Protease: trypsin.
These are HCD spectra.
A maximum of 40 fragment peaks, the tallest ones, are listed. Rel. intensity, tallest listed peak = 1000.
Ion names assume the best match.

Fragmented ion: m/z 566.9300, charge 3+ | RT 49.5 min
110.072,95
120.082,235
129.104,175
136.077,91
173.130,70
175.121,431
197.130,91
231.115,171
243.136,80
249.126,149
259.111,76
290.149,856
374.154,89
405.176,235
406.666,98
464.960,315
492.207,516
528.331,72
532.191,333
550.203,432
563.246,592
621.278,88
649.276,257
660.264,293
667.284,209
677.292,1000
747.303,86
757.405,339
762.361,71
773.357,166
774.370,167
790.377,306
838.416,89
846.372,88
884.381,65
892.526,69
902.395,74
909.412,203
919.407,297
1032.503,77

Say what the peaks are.
- 677.292: y(6)
- 290.149: y(2)
- 563.246: y(5)
- 492.207: y(4)
- 550.203: b(5)-H2O
- 175.121: y(1)
- 790.377: y(7)
- 660.264: y(6)-NH3
- 649.276: b(6)-H2O
- 120.082: imm(F)
- 405.176: y(3)
- 667.284: b(6)
- 909.412: b(8)
- 773.357: y(7)-NH3
- 249.126: a(2)
- 243.136: internal-LE
- 1032.503: y(9)
- 259.111: b(2)-H2O
- 902.395: y(8)-NH3
- 762.361: b(7)-H2O

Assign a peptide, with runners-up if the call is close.
* EFGSM[Oxidation]VLELNASDDR (prob. 0.99)

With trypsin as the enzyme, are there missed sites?
Zero missed sites.

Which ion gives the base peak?
The signal at m/z 677.292 is annotated y(6): the last 6 residues (NASDDR), charge 1+.